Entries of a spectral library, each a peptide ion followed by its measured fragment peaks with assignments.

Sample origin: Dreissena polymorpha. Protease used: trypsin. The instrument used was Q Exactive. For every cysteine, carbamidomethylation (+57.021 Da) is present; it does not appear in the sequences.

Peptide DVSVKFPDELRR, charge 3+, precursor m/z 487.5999
110.071:0.07|112.087:0.05 [immonium R-17]|120.081:0.16 [immonium F]|
127.087:0.15|129.102:0.81|136.076:0.13|
142.086:0.09|143.118:0.12|147.112:0.09|
159.091:0.13|159.112:0.25|169.097:0.08|
175.119:0.33 [y1]|183.113:0.08|185.165:0.07|
187.108:1.00 [a2]|200.139:0.08|211.108:0.06|
215.102:0.19 [b2]|222.655:0.13 [y3(2+)]|226.155:0.08|
228.134:0.27|228.170:0.06 [internal-VK]|231.148:0.06|
232.139:0.05|254.149:0.07|271.175:0.05|
276.169:0.04 [internal-KF]|284.124:0.11 [b3-18]|287.177:0.14 [y4(2+)]|
302.134:0.08 [b3]|331.201:0.08|340.185:0.26|
375.704:0.08|384.704:0.06 [y6-17(2+)]|393.216:0.28 [y6(2+)]|
416.231:0.04 [y10(3+)]|441.270:0.06|444.253:0.04|
446.224:0.15|462.272:0.07 [internal-SVKF]|466.752:0.33 [y7(2+)]|
470.276:0.07|530.798:0.29 [y8(2+)]|573.340:0.15 [y4]|
580.330:0.06 [y9(2+)]|582.310:0.10|611.306:0.05|
623.848:0.35 [y10(2+)]|629.322:0.06|632.304:0.12|
675.341:0.04|679.363:0.34|703.337:0.12|
725.391:0.05|731.395:0.05|750.399:0.18|
767.413:0.04 [y6-18]|768.401:0.14 [y6-17]|785.425:0.16 [y6]|
849.467:0.10|850.460:0.04|915.460:0.05 [y7-17]|
932.492:0.05 [y7]
Assignment confidence: 99%

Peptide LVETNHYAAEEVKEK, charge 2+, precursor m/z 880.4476
129.102:1.00 [y1-18]|185.164:0.57 [a2]|195.113:0.09|
213.087:0.06|213.160:0.40 [b2]|240.135:0.24|
258.145:0.45 [y2-18]|276.156:0.47 [y2]|333.189:0.08|
342.202:0.10 [b3]|353.155:0.06 [internal-TNH]|386.237:0.07 [y3-18]|
404.250:0.55 [y3]|503.320:0.24 [y4]|602.295:0.08 [y10(2+)]|
632.361:0.09 [y5]|659.834:0.08|666.361:0.09 [a6]|
694.354:0.24 [b6]|761.393:0.07 [y6]|765.882:0.15|
774.366:0.11 [y13(2+)]|807.388:0.22 [b14(2+)]|829.418:0.09 [a7]|
832.445:0.25 [y7]|857.417:0.38 [b7]|871.453:0.10 [p-18(2+)]|
871.938:0.12 [p-17(2+)]|872.426:0.09|903.478:0.36 [y8]|
928.455:0.27 [b8]|999.487:0.11 [b9]|1066.541:0.50 [y9]|
1067.523:0.13|1128.524:0.35 [b10]|1203.591:0.31 [y10]|
1257.559:0.52 [b11]|1356.630:0.38 [b12]|1357.659:0.24|
1418.695:0.08 [y12]
Assignment confidence: 99%

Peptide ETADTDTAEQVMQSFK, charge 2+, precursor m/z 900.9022
129.102:0.47 [y1-18]|130.086:0.19 [y1-17]|136.076:0.18|
140.070:0.28|147.113:0.50 [y1]|158.081:0.10|
159.077:0.14 [internal-AD-28]|159.091:0.09|167.081:0.09|
175.119:0.22|185.092:0.35|187.071:0.27 [internal-AD]|
195.075:0.29|199.071:0.29 [internal-DT-18]|201.123:0.17|
203.103:0.26 [a2]|213.033:0.10|213.057:0.27|
213.087:0.96 [b2-18]|217.081:0.63 [internal-DT]|231.096:0.29 [b2]|
234.145:0.08|238.119:0.39|260.106:0.17 [internal-MQ]|
266.113:0.30|270.107:0.21 [internal-TAD-18]|284.122:0.44 [b3-18]|
288.119:0.31 [internal-TAD]|294.181:0.25 [y2]|314.097:0.10|
318.128:0.08 [internal-TDT]|353.146:0.32|371.155:0.19|
381.214:0.75 [y3]|385.132:0.09|386.214:0.32|
399.148:0.41 [b4-18]|482.188:0.17|486.185:0.10|
491.258:0.10 [y4-18]|492.245:0.35 [y4-17]|500.197:0.44 [b5-18]|
509.273:0.49 [y4]|518.208:0.08 [b5]|640.311:1.00 [y5]|
644.290:0.10|716.276:0.24 [b7-18]|739.378:0.52 [y6]|
769.299:0.09|775.333:0.08|850.410:0.22 [y7-17]|
867.443:0.50 [y7]|978.470:0.09 [y8-18]|979.459:0.10 [y8-17]|
996.474:0.64 [y8]|1067.515:0.82 [y9]|1168.564:0.74 [y10]|
1243.592:0.08|1266.573:0.10 [y11-17]|1283.589:0.63 [y11]|
1372.623:0.11|1384.634:0.33 [y12]|1499.675:0.33 [y13]|
1570.684:0.09 [y14]
Assignment confidence: 99%